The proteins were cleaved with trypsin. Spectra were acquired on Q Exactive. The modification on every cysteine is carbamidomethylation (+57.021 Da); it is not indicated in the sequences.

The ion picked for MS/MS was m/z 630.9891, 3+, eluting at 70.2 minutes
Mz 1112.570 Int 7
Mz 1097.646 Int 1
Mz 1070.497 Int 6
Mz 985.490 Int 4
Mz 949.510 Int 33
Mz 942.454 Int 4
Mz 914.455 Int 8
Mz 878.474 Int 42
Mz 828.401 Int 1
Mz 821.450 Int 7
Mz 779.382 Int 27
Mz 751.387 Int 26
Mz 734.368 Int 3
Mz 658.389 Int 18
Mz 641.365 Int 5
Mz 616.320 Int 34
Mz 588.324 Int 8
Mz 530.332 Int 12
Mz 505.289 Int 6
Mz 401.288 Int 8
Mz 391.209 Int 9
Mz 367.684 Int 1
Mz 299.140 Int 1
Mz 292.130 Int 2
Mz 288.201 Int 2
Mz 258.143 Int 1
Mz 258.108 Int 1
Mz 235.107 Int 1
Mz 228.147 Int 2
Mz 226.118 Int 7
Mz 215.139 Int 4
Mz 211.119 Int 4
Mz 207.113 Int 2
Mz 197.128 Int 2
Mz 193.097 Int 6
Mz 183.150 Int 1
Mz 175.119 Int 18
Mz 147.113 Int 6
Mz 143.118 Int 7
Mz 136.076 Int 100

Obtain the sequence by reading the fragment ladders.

Precursor m/z 630.9891, charge 3+, neutral mass 1889.945 Da.

Take water plus a proton (19.018) as the start and read the y series from the C-terminus:
y1 175.119: +156.101 = R
y2 288.201: +113.082 = L/I
y3 401.288: +113.087 = L/I
y4 530.332: +129.044 = E
y5 658.389: +128.057 = Q
y6 821.450: +163.061 = Y
y7 878.474: +57.024 = G
y8 949.510: +71.036 = A
y9 1112.570: +163.060 = Y
What remains between the final y ion and the whole peptide (MH+)? 778.38 = a stretch that the mass alone does not identify

b ladder, starting at 1.007 for a proton, read from the N-terminus:
b2 228.147: +227.140 = possibly A + R, or L/I + N, or Q + V
b3 391.209: +163.062 = Y
b5 616.320: +225.111 = possibly P + Q
b6 779.382: +163.062 = Y
b7 942.454: +163.072 = Y
b? 1070.497: +128.043 = possibly Q, or A + G

The steps fix [227.140 Da]Y[225.111 Da]YYAGYQELLR, where a mass stands for residues that they leave open. Leu and Ile weigh the same, so both are written L.

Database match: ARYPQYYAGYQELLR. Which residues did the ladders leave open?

AR weighs 227.138, for the gap of 227.140.
PQ weighs 225.111, for the gap of 225.111.
Its calculated mass is 1889.942 Da, and the precursor gives 1889.945.

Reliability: 99%
Labelled peaks:
136.076 imm Y
175.119 y1
207.113 internal YA-CO
211.119 b2-NH3
226.118 internal PQ
228.147 b2
235.107 internal YA
258.108 internal QE
288.201 y2
292.130 internal QY
391.209 b3
401.288 y3
530.332 y4
588.324 a5
616.320 b5
641.365 y5-NH3
658.389 y5
751.387 a6
779.382 b6
821.450 y6
878.474 y7
914.455 a7
942.454 b7
949.510 y8
1070.497 b9
1112.570 y9